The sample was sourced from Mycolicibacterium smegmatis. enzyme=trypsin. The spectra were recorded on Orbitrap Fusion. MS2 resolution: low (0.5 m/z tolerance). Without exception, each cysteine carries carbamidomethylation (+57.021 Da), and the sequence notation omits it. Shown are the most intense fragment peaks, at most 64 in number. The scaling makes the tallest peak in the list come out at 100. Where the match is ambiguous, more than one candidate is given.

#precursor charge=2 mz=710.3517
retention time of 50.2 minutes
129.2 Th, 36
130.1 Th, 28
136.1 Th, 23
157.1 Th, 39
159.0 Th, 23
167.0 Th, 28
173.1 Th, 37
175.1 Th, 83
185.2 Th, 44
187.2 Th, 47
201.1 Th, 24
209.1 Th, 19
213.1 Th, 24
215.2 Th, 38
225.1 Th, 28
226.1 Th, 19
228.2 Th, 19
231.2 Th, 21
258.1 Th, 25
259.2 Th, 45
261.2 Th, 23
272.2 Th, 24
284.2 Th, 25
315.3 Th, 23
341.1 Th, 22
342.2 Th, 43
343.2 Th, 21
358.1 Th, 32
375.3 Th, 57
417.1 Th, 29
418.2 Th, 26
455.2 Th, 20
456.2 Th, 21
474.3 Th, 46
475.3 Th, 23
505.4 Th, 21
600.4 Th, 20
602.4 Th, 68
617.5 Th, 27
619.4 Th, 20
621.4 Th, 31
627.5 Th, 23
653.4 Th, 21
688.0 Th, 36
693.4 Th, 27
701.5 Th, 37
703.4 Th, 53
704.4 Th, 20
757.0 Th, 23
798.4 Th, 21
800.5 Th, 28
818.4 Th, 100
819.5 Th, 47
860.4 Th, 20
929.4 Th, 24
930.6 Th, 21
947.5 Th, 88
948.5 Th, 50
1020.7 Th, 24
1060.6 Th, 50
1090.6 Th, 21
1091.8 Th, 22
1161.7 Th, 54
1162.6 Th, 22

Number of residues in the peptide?
13 amino acid residues.

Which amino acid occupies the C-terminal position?
R, that is, arginine.

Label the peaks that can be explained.
175.1 y1 | 375.3 y3 | 474.3 y4 | 602.4 y6 | 703.4 y7 | 947.5 y9 | 1060.6 y10 | 1161.7 y11 | 259.2 b2 | 157.1 y1-18 | 342.2 b3-18 | 231.2 a2 | 818.4 y8 or b7 | 701.5 p-18^2 | 704.4 y7+i | 948.5 y9+i | 1162.6 y11+i

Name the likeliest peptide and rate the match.
EETLEDTGAVLSR [very strong]

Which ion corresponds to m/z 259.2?
The signal at m/z 259.2 corresponds to b2, namely the first 2 residues (EE), charge 1+.